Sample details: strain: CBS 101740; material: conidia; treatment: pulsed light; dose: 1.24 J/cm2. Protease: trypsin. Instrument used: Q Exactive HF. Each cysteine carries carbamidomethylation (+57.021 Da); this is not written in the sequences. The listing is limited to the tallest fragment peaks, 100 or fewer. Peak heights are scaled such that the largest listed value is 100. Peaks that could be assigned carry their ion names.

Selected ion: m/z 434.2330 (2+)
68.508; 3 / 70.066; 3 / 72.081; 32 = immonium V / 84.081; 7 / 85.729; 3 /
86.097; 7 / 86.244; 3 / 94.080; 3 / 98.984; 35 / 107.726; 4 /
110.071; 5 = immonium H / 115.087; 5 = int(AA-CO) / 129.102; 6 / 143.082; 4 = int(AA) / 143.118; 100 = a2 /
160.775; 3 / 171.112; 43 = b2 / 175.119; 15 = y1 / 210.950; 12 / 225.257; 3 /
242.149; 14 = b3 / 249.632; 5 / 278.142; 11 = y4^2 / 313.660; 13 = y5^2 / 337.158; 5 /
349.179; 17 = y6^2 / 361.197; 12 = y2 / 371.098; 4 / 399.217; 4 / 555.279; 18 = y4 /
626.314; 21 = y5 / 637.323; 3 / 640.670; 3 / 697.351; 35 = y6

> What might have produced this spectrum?
AVAAGHWR [almost certain, 99%]

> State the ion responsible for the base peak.
The ion a2 gives the peak at m/z 143.118; it corresponds to the first 2 residues (AV), charge 1+, minus CO.

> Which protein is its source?
Nephrocystin 3-like N-terminal domain-containing protein (ASPBRDRAFT_211648, A0A1L9U3L0), residues 966 to 973.

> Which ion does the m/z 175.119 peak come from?
Peak m/z 175.119 -> y1: the last residue (R), charge 1+.

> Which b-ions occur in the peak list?
b2 and b3.